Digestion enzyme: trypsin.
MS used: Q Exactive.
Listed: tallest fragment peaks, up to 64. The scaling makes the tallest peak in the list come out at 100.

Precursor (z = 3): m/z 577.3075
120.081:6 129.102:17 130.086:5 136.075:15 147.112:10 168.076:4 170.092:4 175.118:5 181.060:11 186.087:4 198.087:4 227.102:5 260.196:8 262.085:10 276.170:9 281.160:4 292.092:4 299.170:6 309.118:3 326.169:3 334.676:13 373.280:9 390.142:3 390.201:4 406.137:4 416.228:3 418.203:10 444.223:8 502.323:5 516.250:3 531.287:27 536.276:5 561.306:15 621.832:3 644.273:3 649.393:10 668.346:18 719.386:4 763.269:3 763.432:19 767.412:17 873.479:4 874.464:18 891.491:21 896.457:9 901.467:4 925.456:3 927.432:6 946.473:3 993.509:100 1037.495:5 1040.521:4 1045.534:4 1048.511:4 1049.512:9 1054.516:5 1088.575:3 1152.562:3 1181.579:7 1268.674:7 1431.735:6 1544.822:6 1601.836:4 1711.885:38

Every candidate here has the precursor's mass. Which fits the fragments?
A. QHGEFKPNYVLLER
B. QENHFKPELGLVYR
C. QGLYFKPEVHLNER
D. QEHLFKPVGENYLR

QGLYFKPEVHLNER (C). Match counts for b and y ions: 2 for A, 2 for B, 15 for C and 3 for D.

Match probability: 99%
Labelled peaks: 120.081 -> F immonium, 136.075 -> Y immonium, 168.076 -> b2-H2O, 175.118 -> y1, 186.087 -> b2, 227.102 -> int(PE), 276.170 -> int(FK), 281.160 -> b3-H2O, 299.170 -> b3, 326.169 -> int(PEV), 334.676 -> y5^2, 418.203 -> y3, 444.223 -> b4-H2O, 531.287 -> y4, 561.306 -> y9^2, 668.346 -> y5, 719.386 -> b6-H2O, 767.412 -> y6, 896.457 -> y7, 993.509 -> y8, 1045.534 -> b9-NH3, 1268.674 -> y10, 1431.735 -> y11, 1544.822 -> y12, 1601.836 -> y13